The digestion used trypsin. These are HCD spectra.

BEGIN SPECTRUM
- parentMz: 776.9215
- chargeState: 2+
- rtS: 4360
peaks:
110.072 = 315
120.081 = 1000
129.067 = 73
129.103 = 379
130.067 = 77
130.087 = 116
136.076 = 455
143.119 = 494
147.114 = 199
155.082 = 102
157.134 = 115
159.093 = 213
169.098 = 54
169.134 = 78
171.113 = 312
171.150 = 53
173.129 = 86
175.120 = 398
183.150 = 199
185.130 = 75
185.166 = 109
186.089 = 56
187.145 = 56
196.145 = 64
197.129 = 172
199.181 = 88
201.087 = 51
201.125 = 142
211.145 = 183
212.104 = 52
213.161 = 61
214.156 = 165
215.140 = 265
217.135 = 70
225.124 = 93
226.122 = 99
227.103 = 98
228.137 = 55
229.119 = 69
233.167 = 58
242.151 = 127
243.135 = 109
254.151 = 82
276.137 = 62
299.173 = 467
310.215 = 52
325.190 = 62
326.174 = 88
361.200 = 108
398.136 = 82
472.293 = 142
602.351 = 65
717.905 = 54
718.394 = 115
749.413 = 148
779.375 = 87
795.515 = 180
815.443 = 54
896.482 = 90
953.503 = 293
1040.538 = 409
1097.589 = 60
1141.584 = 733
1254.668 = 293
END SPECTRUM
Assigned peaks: 175.120 [y1], 361.200 [y2], 749.413 [y5], 896.482 [y6], 953.503 [y7], 1040.538 [y8], 1141.584 [y9], 1254.668 [y10], 171.113 [b2], 299.173 [b3], 143.119 [a2], 187.145 [internal IT-CO], 197.129 [internal IT-H2O], 214.156 [internal IQ-CO], 215.140 [internal IT], 242.151 [internal IQ], 276.137 [internal FQ], 120.081 [imm F], 159.093 [imm W]
Likeliest peptide: GIQITSGFFQLWR
P(correct): 45%
Other possibilities: GIQITSGFFQIWR, probability 45%
Leucine and isoleucine cannot be told apart here.